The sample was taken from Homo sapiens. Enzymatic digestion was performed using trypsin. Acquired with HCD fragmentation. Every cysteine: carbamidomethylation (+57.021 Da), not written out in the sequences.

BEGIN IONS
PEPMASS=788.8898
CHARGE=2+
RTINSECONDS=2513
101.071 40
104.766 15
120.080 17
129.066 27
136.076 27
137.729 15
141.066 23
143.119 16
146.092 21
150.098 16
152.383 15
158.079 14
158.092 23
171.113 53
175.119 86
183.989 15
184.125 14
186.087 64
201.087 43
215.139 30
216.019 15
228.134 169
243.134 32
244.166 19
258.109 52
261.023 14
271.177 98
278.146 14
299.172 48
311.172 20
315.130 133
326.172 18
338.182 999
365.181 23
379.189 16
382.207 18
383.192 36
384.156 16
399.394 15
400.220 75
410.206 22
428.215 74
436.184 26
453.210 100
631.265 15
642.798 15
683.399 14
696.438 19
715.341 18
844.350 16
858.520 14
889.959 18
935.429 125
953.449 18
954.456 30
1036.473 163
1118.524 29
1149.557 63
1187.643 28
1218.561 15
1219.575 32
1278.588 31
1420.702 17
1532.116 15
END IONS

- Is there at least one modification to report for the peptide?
  Yes. Modification entry: deamidation on N12.

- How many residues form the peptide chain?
  Length: 14 residues.

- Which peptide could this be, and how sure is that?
  IGGAEITGYYVN[Deamidated]YR
Match probability: 99%

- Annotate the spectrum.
  101.071  int. GA-CO
129.066  int. GA
136.076  immonium Y
143.119  a2
158.092  y1-NH3
171.113  b2
175.119  y1
186.087  int. GGA
201.087  int. AE
215.139  int. IT
228.134  b3
243.134  int. EI
258.109  int. GAE
271.177  a4
299.172  b4
315.130  int. GGAE
338.182  y2
384.156  int. GYY
400.220  a5
410.206  b5-H2O
428.215  b5
436.184  y3-NH3
453.210  y3
715.341  y5
935.429  y7
1036.473  y8
1149.557  y9

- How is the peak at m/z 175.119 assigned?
  m/z 175.119 corresponds to y1, i.e. the last residue (R), charge 1+.

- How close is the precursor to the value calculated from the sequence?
  Theory gives m/z 788.8857; the error is then +5.1 ppm.

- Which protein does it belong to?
  Myomesin-1 (MYOM1, P52179), residues 960 to 973.